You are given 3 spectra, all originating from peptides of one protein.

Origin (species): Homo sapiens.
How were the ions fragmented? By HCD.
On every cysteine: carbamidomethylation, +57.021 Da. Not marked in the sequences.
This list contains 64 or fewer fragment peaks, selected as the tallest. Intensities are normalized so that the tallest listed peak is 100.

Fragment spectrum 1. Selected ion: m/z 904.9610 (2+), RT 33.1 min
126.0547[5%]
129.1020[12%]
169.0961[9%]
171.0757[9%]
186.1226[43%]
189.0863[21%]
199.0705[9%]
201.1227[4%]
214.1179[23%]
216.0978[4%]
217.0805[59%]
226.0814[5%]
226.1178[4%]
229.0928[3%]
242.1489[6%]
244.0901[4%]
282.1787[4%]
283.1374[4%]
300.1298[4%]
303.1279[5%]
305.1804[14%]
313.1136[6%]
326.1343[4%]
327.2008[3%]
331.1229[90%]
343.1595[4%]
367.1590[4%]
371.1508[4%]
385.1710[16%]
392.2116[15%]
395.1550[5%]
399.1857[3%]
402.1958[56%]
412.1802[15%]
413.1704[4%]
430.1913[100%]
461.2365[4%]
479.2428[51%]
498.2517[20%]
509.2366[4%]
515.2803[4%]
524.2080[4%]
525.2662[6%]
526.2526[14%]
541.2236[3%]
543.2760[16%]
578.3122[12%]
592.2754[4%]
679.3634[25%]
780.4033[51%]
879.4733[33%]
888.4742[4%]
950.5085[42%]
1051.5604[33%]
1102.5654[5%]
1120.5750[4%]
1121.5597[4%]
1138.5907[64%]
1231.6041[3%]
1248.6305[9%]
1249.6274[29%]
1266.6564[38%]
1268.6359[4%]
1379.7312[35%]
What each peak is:
ion	m/z
y_3 +GTK	305.1804
y_4 +S	392.2116
y_5 +S	479.2428
y_6 +V	578.3122
y_7 +T	679.3634
y_8 +T	780.4033
y_9 +V	879.4733
y_10 +A	950.5085
y_11 +T	1051.5604
y_12 +S	1138.5907
y_13 +Q	1266.6564
y_14 +I	1379.7312
b_2 +SE	217.0805
b_3 +N	331.1229
b_4 +V	430.1913
b_5 +I	543.2760
b_12	1231.6041
y_1-H2O	129.1020
y_5-H2O	461.2365
y_12-H2O	1120.5750
y_12-NH3	1121.5597
y_13-H2O	1248.6305
y_13-NH3	1249.6274
b_2-H2O	199.0705
b_3-H2O	313.1136
b_4-H2O	412.1802
b_5-H2O	525.2662
b_5-NH3	526.2526
a_2	189.0863
a_3	303.1279
a_4	402.1958
a_5	515.2803
internal-NV-CO	186.1226
internal-VT	201.1227
internal-NV	214.1179
internal-QS	216.0978
internal-EN-H2O	226.0814
internal-IQ	242.1489
internal-EN	244.0901
internal-NVI	327.2008
internal-ENV	343.1595
Peptide: SENVIQSTAVTTVSSGTK
Confidence in the match: confident, 99%

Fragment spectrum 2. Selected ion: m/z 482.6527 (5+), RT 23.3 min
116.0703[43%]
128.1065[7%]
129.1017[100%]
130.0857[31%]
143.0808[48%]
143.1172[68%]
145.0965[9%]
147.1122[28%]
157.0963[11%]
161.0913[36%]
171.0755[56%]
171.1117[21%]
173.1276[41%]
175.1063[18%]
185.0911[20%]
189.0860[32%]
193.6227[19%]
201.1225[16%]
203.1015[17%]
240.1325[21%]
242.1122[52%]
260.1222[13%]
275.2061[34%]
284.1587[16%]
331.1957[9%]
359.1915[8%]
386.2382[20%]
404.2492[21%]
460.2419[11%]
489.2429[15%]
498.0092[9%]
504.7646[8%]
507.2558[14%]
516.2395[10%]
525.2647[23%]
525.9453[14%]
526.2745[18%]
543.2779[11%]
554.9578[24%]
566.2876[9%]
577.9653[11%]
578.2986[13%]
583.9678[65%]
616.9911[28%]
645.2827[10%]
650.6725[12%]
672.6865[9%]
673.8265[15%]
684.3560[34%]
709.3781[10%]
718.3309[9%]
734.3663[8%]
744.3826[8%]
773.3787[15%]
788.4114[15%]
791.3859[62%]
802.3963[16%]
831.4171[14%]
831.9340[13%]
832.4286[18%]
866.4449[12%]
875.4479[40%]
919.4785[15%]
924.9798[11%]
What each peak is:
ion	m/z
y_1 +K	147.1122
y_2 +K	275.2061
y_3 +E	404.2492
y_7	734.3663
y_8 +G	791.3859
y_9 +K	919.4785
y_13++	709.3781
y_15++ +GT	788.4114
y_15+++	525.9453
y_16++ +S	831.9340
y_16+++	554.9578
y_17++ +S	875.4479
y_17+++	583.9678
y_18++ +V	924.9798
y_18+++	616.9911
y_19+++ +T	650.6725
y_20+++ +T	684.3560
b_2 +ST	189.0860
b_3 +A	260.1222
b_4 +V	359.1915
b_5 +T	460.2419
b_18+++	578.2986
y_1-H2O	129.1017
y_1-NH3	130.0857
y_3-H2O	386.2382
y_3-H2O++	193.6227
y_8-H2O	773.3787
y_17-H2O++	866.4449
b_2-H2O	171.0755
b_3-H2O	242.1122
b_6-H2O	543.2779
a_2	161.0913
a_4	331.1957
internal-AV-CO	143.1172
internal-AV	171.1117
internal-VT-CO	173.1276
internal-TT-CO	175.1063
internal-TT-H2O	185.0911
internal-VT	201.1225
internal-TT	203.1015
y_16++ isotope	832.4286
Peptide: STAVTTVSSGTKEQIKGGTGDEKK
Confidence in the match: confident, 99%

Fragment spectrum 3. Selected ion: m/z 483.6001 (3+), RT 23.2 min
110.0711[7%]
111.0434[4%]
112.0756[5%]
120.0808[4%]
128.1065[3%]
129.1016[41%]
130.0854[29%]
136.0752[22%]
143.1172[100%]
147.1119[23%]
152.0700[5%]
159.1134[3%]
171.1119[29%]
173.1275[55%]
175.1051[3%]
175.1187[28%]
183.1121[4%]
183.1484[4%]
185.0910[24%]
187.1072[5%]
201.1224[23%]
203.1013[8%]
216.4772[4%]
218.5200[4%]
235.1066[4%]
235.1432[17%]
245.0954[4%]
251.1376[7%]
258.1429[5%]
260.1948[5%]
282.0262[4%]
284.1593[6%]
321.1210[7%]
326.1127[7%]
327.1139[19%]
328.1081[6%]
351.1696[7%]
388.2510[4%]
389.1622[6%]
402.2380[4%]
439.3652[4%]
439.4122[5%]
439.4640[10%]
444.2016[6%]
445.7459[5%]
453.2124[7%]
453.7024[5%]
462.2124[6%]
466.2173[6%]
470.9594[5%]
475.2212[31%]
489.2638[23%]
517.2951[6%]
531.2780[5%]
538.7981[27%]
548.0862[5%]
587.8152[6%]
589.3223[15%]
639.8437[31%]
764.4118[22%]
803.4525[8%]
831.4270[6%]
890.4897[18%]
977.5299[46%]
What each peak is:
ion	m/z
y_1 +K	147.1119
y_2 +I	260.1948
y_3 +Q	388.2510
y_4 +E	517.2951
y_7 +GTK	803.4525
y_7++	402.2380
y_8 +S	890.4897
y_8++	445.7459
y_9 +S	977.5299
y_9++	489.2638
y_10++ +V	538.7981
y_11++ +T	589.3223
y_12++ +T	639.8437
b_2 +AV	171.1119
b_11++	531.2780
y_1-H2O	129.1016
y_1-NH3	130.0854
a_2	143.1172
internal-VS-CO	159.1134
internal-VT-CO	173.1275
internal-TT-CO	175.1051
internal-VT-H2O	183.1121
internal-TT-H2O	185.0910
internal-VS	187.1072
internal-VT	201.1224
internal-TT	203.1013
internal-KE	258.1429
Peptide: AVTTVSSGTKEQIK
Confidence in the match: confident, 99%

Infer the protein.
Aminoacyl tRNA synthase complex-interacting multifunctional protein 1 (AIMP1, Q12904).

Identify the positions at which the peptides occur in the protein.
SENVIQSTAVTTVSSGTK (93-110), STAVTTVSSGTKEQIKGGTGDEKK (99-122), AVTTVSSGTKEQIK (101-114).

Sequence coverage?
The coverage comes to 30 of 312 residues, or 10%.